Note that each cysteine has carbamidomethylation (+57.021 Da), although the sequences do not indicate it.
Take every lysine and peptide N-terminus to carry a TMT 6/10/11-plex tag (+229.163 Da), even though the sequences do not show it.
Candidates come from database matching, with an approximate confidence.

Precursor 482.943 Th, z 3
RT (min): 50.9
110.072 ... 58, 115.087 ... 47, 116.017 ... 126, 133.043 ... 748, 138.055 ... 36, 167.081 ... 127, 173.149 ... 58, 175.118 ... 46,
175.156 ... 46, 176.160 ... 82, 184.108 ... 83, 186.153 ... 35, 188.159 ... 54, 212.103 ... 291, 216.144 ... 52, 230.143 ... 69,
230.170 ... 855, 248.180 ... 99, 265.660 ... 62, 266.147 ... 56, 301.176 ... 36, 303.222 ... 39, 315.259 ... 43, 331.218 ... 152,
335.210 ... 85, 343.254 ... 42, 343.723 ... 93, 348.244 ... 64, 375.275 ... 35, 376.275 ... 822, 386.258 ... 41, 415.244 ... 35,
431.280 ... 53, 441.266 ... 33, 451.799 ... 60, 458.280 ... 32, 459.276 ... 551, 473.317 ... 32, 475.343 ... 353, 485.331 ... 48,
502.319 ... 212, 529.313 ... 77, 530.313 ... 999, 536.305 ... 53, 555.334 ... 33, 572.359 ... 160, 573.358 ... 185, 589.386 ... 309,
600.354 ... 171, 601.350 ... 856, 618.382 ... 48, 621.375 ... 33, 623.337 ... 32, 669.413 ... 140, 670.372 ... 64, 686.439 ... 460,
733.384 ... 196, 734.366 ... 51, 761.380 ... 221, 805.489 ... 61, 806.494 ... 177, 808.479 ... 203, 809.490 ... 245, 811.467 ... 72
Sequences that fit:
#1 TQAACPNVK (confidence 99%)
Formula: C56[13C]8H109N15[15N]2O18S | Calculated mass: 1445.8066 Da | Precursor neutral mass: 1445.807 Da | Order not fixed by the main ion series: none
Matched peaks: y1 +K 376.275 | y2 +V 475.343 | y3 +N 589.386 | y4 +P 686.439 | y4^2 343.723 | b1 +T 331.218 | b2 +Q 459.276 | b3 +A 530.313 | b4 +A 601.350 | b5 +C 761.380 | y3-17 572.359 | y4-17 669.413 | y4-17^2 335.210 | b2-18 441.266 | a1 303.222 | a2 431.280 | a3 502.319 | a4 573.358 | a5 733.384 | internal PN-28 184.108 | internal PN 212.103 | C(cam) immonium 133.043 | tag ion 230.170

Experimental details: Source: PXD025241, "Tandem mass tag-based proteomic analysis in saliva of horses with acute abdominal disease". The sample is from Equus caballus. Sample conditions: material: saliva; mixed conditions: acute abdominal disease and healthy horses with pooled internal standard. The proteins underwent trypsin digestion. The mass spectrometer was Q Exactive Plus.